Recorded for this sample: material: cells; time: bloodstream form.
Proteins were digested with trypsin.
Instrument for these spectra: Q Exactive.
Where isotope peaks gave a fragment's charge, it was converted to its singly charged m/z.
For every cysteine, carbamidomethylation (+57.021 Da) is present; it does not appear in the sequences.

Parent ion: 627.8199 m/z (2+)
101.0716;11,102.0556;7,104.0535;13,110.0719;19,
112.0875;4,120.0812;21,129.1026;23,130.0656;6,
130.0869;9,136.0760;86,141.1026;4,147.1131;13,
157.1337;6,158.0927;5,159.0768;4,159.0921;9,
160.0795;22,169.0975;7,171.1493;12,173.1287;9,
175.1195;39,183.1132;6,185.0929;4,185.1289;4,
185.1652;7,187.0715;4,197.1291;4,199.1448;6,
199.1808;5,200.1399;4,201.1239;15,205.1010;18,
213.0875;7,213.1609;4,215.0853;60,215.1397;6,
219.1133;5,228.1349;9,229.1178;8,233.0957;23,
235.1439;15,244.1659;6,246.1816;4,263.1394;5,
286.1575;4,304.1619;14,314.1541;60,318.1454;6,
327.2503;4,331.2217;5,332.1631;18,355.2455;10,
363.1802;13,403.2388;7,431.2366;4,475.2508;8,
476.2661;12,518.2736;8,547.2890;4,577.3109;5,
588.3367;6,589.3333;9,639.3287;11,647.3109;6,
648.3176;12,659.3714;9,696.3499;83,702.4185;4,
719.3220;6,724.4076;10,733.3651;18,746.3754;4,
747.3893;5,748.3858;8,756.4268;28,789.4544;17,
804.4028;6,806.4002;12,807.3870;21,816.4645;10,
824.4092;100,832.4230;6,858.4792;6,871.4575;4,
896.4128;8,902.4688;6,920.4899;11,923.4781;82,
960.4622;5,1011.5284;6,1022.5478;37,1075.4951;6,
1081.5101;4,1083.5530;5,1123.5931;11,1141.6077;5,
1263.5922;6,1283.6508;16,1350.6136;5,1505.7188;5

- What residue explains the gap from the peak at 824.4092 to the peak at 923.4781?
  Observed 99.0689, residue mass 99.0684, matched to valine (V).

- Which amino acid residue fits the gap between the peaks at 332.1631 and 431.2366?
  gap=99.0735; residue=valine (V); residue mass=99.0684

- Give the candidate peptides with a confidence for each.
  MTVVQGYIGMR - 0.99

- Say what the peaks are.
  101.0716,imm Q
104.0535,imm M
112.0875,imm R-NH3
136.0760,imm Y
158.0927,y(1)-NH3
171.1493,VV-CO internal
173.1287,TV-CO internal
175.1195,y(1)
183.1132,TV-H2O internal
199.1448,VV internal
200.1399,VQ-CO internal
201.1239,TV internal
205.1010,a(2)
215.0853,b(2)-H2O
228.1349,VQ internal
233.0957,b(2)
314.1541,b(3)-H2O
332.1631,b(3)
363.1802,y(3)
403.2388,a(4)
431.2366,b(4)
476.2661,y(4)
639.3287,y(5)
696.3499,y(6)
807.3870,y(7)-NH3
824.4092,y(7)
923.4781,y(8)
1022.5478,y(9)
1123.5931,y(10)

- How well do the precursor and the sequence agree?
  -0.6 ppm, based on a calculated m/z of 627.8203.